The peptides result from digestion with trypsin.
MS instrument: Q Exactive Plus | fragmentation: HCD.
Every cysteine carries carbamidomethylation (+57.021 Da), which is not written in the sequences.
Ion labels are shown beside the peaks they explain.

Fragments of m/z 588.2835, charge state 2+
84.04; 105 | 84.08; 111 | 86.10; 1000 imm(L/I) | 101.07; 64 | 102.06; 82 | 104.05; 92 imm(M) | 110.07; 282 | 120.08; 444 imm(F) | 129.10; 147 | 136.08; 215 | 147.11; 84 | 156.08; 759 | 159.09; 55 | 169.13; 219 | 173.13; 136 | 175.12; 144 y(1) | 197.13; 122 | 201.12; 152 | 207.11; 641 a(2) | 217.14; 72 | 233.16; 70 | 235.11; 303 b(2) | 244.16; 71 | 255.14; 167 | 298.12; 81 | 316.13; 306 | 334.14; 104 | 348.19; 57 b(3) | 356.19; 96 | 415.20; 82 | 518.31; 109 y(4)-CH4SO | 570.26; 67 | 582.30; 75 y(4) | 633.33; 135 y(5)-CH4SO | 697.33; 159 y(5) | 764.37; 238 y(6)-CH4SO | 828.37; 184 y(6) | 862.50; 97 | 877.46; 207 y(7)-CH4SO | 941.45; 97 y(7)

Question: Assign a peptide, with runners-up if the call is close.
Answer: SFLMDFM[Oxidation]LR
Confidence in the match: 99%

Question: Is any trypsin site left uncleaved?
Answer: No, none.

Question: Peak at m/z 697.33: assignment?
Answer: The ion y(5) gives the peak at m/z 697.33; it corresponds to the last 5 residues (DFMLR), charge 1+.